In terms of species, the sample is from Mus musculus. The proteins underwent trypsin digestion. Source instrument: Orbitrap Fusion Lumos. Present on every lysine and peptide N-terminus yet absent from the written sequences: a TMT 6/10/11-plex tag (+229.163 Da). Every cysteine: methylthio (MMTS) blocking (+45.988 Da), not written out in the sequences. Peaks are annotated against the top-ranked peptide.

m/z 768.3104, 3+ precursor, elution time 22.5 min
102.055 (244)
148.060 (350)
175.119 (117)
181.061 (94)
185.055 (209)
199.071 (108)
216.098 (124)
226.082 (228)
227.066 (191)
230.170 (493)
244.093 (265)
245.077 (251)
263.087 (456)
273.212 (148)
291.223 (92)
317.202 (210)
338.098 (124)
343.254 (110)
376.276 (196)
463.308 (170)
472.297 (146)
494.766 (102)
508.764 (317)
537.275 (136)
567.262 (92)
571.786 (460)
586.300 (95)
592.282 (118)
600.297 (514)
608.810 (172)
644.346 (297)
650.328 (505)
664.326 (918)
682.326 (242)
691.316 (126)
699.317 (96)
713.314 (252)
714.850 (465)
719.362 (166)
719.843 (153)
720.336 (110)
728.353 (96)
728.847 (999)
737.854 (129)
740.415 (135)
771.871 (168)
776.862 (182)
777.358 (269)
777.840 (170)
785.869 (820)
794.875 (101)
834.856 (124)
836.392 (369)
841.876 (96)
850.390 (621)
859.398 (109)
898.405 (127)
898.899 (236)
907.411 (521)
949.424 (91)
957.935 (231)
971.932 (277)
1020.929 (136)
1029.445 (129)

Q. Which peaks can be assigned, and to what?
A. y1 (148.060); y2 (263.087); b1 (343.254); b2 (472.297); b4 (644.346); b7++ (508.764); b8++ (537.275); b11++ (713.314); b12++ (777.840); b13++ (834.856); b16++ (1020.929); y2-H2O (245.077); b9-H3PO4++ (571.786); b10-H3PO4++ (600.297); b11-H3PO4++ (664.326); b12-H3PO4++ (728.847); b13-H3PO4++ (785.869); b14-H3PO4++ (850.390); b15-H3PO4++ (907.411); b16-H3PO4++ (971.932); b17-H3PO4++ (1029.445); internal EN-CO (216.098); internal EN-H2O (226.082); internal EN (244.093); Imm-E (102.055); cleaved tag (230.170)

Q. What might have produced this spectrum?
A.
1) LEGDRSEGS[Phospho]GQENENEDE [confident]